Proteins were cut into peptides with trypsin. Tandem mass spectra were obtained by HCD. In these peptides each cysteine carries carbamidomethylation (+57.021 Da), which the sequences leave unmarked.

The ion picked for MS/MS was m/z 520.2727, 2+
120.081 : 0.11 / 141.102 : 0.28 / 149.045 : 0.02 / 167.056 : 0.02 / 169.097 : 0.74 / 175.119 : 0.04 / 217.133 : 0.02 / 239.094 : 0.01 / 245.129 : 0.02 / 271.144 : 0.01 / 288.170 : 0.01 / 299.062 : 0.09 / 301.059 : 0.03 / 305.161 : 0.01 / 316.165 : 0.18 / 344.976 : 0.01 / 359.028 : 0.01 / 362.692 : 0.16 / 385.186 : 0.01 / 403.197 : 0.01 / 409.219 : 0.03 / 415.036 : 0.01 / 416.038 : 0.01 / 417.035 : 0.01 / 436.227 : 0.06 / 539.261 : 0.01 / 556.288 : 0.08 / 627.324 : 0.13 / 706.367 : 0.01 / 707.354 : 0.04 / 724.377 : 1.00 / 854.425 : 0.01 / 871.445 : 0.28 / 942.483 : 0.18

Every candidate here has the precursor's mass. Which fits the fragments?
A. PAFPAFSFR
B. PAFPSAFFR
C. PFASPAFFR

Answer: A (PAFPAFSFR).

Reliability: 0.99
Labelled peaks: F immonium (120.081); a2 (141.102); b2 (169.097); y1 (175.119); internal FP-CO (217.133); internal FP (245.129); a3 (288.170); y2-NH3 (305.161); b3 (316.165); y6++ (362.692); internal PAFS (403.197); y3 (409.219); y7++ (436.227); y4-NH3 (539.261); y4 (556.288); y5 (627.324); y6-H2O (706.367); y6-NH3 (707.354); y6 (724.377); y7-NH3 (854.425); y7 (871.445); y8 (942.483)